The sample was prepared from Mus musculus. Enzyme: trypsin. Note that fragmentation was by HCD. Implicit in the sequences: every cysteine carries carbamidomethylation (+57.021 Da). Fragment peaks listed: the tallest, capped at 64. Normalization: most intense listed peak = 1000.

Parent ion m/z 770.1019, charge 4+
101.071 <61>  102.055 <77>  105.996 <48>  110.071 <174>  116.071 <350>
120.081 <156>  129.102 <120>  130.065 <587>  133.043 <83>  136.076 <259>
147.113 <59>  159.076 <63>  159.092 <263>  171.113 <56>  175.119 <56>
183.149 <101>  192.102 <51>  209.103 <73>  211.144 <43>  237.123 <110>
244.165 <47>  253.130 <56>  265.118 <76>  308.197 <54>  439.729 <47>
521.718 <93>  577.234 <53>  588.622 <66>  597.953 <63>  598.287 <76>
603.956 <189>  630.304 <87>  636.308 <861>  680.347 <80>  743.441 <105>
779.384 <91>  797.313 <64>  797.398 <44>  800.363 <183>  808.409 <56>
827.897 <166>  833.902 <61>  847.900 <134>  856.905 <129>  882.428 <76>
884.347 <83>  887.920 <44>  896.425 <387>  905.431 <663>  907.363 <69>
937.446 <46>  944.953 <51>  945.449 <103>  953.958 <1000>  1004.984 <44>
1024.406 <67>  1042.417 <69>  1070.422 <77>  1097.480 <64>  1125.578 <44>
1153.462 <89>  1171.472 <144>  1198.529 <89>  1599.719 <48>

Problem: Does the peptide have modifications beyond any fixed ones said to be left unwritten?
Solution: No modifications to list.

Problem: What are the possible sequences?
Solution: YTCKEDSWTPPISNSLTCEQGVRDHP (confidence 0.99)

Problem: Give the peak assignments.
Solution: 953.958: y17(2+), 636.308: y17(3+), 905.431: y16(2+), 896.425: y16-H2O(2+), 116.071: y1, 159.092: W immonium, 136.076: Y immonium, 603.956: y16(3+), 800.363: y14(2+), 110.071: H immonium, 1171.472: b9, 847.900: y15-H2O(2+), 856.905: y15(2+), 237.123: a2, 945.449: y17-NH3(2+), 183.149: int PI-CO, 1153.462: b9-H2O, 1198.529: y10, 884.347: b7, 133.043: C(cam) immonium, 680.347: y6, 102.055: E immonium, 1070.422: b8, 265.118: b2, 1097.480: y9, 797.313: b6, 101.071: Q immonium, 253.130: y2, 808.409: y7, 308.197: int PPI, 577.234: b9-H2O(2+), 944.953: y17-H2O(2+), 1599.719: y14, 937.446: y8, 211.144: int PI

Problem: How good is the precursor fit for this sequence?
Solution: Expected m/z 770.0986; deviation +4.2 ppm.